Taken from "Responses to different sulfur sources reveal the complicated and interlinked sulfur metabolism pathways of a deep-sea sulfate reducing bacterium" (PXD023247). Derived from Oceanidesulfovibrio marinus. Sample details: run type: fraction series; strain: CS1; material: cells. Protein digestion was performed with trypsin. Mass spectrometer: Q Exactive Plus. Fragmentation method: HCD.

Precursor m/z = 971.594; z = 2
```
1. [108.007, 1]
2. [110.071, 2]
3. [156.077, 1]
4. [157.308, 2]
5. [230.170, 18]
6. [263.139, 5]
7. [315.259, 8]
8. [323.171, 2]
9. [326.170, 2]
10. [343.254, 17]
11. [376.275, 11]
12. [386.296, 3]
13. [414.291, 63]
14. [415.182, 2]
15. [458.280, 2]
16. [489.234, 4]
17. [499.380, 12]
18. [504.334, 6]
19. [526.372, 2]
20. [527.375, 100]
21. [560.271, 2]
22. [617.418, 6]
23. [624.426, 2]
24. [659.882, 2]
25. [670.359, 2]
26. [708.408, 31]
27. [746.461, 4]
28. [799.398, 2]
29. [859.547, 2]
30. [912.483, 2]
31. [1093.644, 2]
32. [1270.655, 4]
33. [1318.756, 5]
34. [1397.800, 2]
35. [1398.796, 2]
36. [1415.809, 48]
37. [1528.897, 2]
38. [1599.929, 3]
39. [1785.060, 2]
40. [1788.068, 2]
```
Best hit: [TMT6plex]-IAIPPQSFIELQK[TMT6plex]
Assignment confidence: firm
Modifications: a TMT 6/10/11-plex tag on the N-terminus and a TMT 6/10/11-plex tag on K13; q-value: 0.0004; Protein match: C4-type zinc ribbon domain-containing protein (DQK91_07110, A0A6P1ZM74); Protein positions: 207-219; Organism: Oceanidesulfovibrio marinus; Specificity: one end was not made by the enzyme
Assigned peaks:
| m/z | ion |
|---|---|
| 527.375 | b3 |
| 414.291 | b2 |
| 1415.809 | y10 |
| 708.408 | y10(2+) |
| 230.170 | cleaved tag |
| 343.254 | b1 |
| 499.380 | a3 |
| 376.275 | y1 |
| 315.259 | a1 |
| 617.418 | y3 |
| 504.334 | y2 |
| 1318.756 | y9 |
| 746.461 | y4 |
| 386.296 | a2 |
| 1599.929 | y12 |
| 1528.897 | y11 |
| 1093.644 | y7 |
| 859.547 | y5 |
| 670.359 | internal PPQSFI |
| 624.426 | b4 |
| 659.882 | y9(2+) |
| 323.171 | internal PPQ |
| 1398.796 | y10-18 iso1 |
| 1397.800 | y10-18 |